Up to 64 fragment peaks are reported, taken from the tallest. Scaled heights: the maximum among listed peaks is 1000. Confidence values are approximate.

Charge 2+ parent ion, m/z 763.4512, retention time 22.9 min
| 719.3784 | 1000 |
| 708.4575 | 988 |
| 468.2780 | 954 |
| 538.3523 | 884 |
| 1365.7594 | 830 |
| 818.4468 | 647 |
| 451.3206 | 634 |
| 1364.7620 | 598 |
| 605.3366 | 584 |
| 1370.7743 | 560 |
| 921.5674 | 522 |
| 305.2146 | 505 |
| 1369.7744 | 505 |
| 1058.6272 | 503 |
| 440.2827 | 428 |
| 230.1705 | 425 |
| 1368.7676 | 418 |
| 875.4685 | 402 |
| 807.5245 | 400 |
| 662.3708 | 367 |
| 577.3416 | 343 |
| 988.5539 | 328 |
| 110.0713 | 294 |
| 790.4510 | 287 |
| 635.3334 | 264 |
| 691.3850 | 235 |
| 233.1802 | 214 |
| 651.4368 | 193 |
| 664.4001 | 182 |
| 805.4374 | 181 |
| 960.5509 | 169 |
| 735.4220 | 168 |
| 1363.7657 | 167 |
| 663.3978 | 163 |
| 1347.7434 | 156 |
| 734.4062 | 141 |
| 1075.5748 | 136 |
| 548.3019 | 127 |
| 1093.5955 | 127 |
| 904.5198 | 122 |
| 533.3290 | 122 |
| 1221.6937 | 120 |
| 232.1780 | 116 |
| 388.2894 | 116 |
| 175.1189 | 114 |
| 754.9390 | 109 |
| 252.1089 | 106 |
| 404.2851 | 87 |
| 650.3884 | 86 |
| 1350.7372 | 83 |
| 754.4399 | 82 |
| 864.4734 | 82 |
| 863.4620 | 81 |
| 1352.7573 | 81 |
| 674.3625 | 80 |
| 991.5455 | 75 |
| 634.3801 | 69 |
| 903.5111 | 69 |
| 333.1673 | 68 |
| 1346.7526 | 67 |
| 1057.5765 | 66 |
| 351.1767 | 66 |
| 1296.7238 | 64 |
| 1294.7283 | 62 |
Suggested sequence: [TMTpro]-YHNVGLSK[TMTpro] [very high]
Modified residues: a TMTpro tag on the N-terminus and a TMTpro tag on K8
Theoretical neutral mass: 1524.8910 Da
Mass error: -2.0 ppm
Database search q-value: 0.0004
Taxon: Homo sapiens
Peak labels:
- Imm-H, 110.07
- int(HN), 252.11
- tag ion, 305.21
- int(HNV), 351.18
- a1, 440.28
- y1, 451.32
- b1, 468.28
- y2, 538.35
- a2, 577.34
- b2, 605.34
- y3, 651.44
- a3, 691.39
- y4, 708.46
- b3, 719.38
- precursor-H2O++, 754.44
- precursor-NH3++, 754.94
- a4, 790.45
- y5, 807.52
- b4, 818.45
- b5, 875.47
- y6, 921.57
- b6, 988.55
- b7-H2O, 1057.58
- y7, 1058.63

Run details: The sample was taken from Homo sapiens. Experimental condition: material: cells. The digest was prepared with trypsin. These are HCD spectra.